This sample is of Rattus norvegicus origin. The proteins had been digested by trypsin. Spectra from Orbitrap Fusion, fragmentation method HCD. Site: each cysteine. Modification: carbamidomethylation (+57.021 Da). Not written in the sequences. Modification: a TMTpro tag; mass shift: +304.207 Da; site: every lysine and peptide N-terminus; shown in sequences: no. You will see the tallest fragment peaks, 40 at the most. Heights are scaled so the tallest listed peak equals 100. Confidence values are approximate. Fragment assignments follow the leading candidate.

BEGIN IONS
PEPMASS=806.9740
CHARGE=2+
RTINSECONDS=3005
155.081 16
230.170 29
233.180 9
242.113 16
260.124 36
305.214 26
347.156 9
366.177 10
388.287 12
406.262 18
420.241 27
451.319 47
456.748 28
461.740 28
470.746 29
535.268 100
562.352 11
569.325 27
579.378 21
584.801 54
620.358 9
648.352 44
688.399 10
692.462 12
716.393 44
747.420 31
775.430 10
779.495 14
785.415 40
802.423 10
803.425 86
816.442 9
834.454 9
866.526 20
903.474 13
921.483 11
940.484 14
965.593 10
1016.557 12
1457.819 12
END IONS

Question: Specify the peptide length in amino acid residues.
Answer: Its length is 9 residues.

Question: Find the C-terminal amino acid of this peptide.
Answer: K = lysine.

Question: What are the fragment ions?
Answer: y1 451.319, y2 579.378, y3 692.462, y4 779.495, y5 866.526, y6 965.593, b1 420.241, b2 535.268, b3 648.352, b4 747.420, b5 834.454, b6 921.483, y2-NH3 562.352, b5-H2O 816.442, b6-H2O 903.474, b7-H2O 1016.557, a3 620.358, cleaved tag 305.214

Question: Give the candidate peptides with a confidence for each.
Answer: DDIVSSLQK
Certainty: secure, 99%
Not ruled out: none in contention

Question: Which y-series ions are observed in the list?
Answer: y1, y2, y3, y4, y5 and y6.

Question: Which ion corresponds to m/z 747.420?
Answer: The ion at m/z 747.420 is b4, corresponding to the first 4 residues (DDIV), charge 1+.

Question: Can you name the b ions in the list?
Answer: b1, b2, b3, b4, b5 and b6.